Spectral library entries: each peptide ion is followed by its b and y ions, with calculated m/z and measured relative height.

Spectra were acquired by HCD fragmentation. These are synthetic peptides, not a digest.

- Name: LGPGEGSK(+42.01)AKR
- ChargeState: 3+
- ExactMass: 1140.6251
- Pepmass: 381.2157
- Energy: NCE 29
#Peak m/z	INTENSITY	ion
171.1128	11.1	b2
175.1190	14.4	y1
272.6819	2.2	y4^2
303.2139	5.6	y2
316.1979	4.4	y5^2
325.1870	4.4	b4
344.7086	32.2	y6^2
374.2510	14.4	y3
409.2299	12.2	y7^2
420.2165	5.6	b9^2
437.7407	100.0	y8^2
486.2671	56.6	y9^2
514.7778	53.3	y10^2
544.3566	8.9	y4
631.3886	8.9	y5
688.4100	48.9	y6
817.4526	10.0	y7
874.4741	34.5	y8

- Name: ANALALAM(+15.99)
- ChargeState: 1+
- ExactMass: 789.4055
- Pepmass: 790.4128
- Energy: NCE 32
#Peak m/z	INTENSITY	ion
166.0532	64.0	y1
186.0873	40.0	b2
237.0903	79.0	y2
257.1244	100.0	b3
350.1744	31.0	y3
370.2085	65.0	b4
421.2115	20.0	y4
441.2456	67.0	b5
534.2956	3.0	y5
554.3297	21.0	b6
625.3668	7.0	b7

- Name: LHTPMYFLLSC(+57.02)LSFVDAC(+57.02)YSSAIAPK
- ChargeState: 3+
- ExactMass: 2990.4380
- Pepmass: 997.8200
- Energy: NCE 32
#Peak m/z	INTENSITY	ion
147.1128	25.0	y1
244.1656	100.0	y2
251.1503	46.0	b2
315.2027	63.0	y3
352.1979	27.0	b3
428.2867	11.0	y4
445.7151	9.0	b7^2
499.3239	12.0	y5
502.2571	20.0	b8^2
558.7991	9.0	b9^2
580.2912	8.0	b5
586.3559	12.0	y6
602.3152	6.0	b10^2
673.3879	17.0	y7
743.3545	11.0	b6
836.4512	21.0	y8
890.4229	37.0	b7
996.4819	20.0	y9
1003.5070	55.0	b8
1067.5190	19.0	y10
1116.5911	33.0	b9
1182.5459	48.0	y11
1203.6230	14.0	b10
1281.6144	17.0	y12
1282.5865	16.0	b22^2
1428.6827	9.0	y13
1515.7148	19.0	y14

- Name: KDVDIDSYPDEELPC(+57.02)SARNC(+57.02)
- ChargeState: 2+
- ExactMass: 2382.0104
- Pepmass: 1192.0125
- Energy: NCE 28
#Peak m/z	INTENSITY	ion
244.1292	6.0	b2
343.1976	9.0	b3
449.1925	6.0	y3
458.2245	26.0	b4
520.2296	4.0	y4
571.3086	20.0	b5
607.2617	7.0	y5
686.3356	36.0	b6
767.2923	3.0	y6
773.3676	11.0	b7
864.3451	78.0	y7
936.4309	55.0	b8
977.4291	19.0	y8
1033.4836	1.0	b9
1045.9705	3.0	b18^2
1102.9918	7.0	b19^2
1106.4717	11.0	y9
1148.5106	13.0	b10
1235.5143	23.0	y10
1277.5532	3.0	b11
1350.5413	4.0	y11
1406.5958	9.0	b12
1447.5940	100.0	y12
1519.6798	21.0	b13
1610.6573	15.0	y13
1697.6895	23.0	y14
1812.7163	15.0	y15
1925.8004	5.0	y16

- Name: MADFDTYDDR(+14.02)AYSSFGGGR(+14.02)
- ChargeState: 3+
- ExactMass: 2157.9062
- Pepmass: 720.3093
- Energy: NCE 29
#Peak m/z	INTENSITY	ion
189.1346	1.0	y1
203.0849	15.0	b2
318.1118	22.0	b3
360.1990	3.0	y4
543.2780	8.0	y10^2
580.2072	4.0	b5
594.2994	3.0	y6
600.7914	19.0	y11^2
658.3049	9.0	y12^2
681.3315	5.0	y7
739.8366	22.0	y13^2
790.3604	43.0	y14^2
847.8739	57.0	y15^2
921.4081	45.0	y16^2
978.9216	100.0	y17^2
1014.4401	51.0	y18^2

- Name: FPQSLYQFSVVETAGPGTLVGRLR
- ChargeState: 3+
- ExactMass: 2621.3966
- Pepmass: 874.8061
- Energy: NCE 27
#Peak m/z	INTENSITY	ion
175.1190	3.4	y1
245.1284	19.1	b2
373.1870	18.0	b3
460.2191	11.2	b4
484.8036	2.2	y9^2
513.3143	3.4	y10^2
548.8329	2.2	y11^2
573.3031	14.6	b5
599.3568	9.0	y12^2
663.8781	6.7	y13^2
713.4122	9.0	y14^2
736.3665	6.7	b6
762.9465	5.6	y15^2
806.4625	29.2	y16^2
864.4250	4.5	b7
879.9967	42.7	y17^2
944.0260	48.3	y18^2
1025.5576	100.0	y19^2
1082.0996	36.0	y20^2
1098.5255	1.1	b9
1125.6157	89.9	y21^2
1189.6450	52.8	y22^2
1238.1714	6.7	y23^2

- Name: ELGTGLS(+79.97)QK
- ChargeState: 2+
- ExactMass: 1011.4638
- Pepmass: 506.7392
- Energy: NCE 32
#Peak m/z	INTENSITY	ion
147.1128	100.0	y1
243.1339	66.0	b2
275.1714	31.0	y2
300.1554	9.0	b3
357.1651	8.0	y6^2
442.1697	24.0	y3
612.2753	59.0	y5
713.3229	14.0	y6
770.3444	100.0	y7
866.3655	8.0	b8

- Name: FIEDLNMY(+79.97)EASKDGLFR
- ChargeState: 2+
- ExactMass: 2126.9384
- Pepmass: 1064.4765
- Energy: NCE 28
#Peak m/z	INTENSITY	ion
175.1190	17.0	y1
261.1598	23.0	b2
492.2929	100.0	y4
505.2293	58.0	b4
607.3198	18.0	y5
618.3134	16.0	b5
755.8234	20.0	y12^2
812.3655	17.0	y13^2
822.4468	18.0	y7
869.8790	20.0	y14^2
893.4839	20.0	y8
934.4003	17.0	y15^2
1022.5266	54.0	y9
1265.5562	58.0	y10
1396.5967	48.0	y11
1510.6396	40.0	y12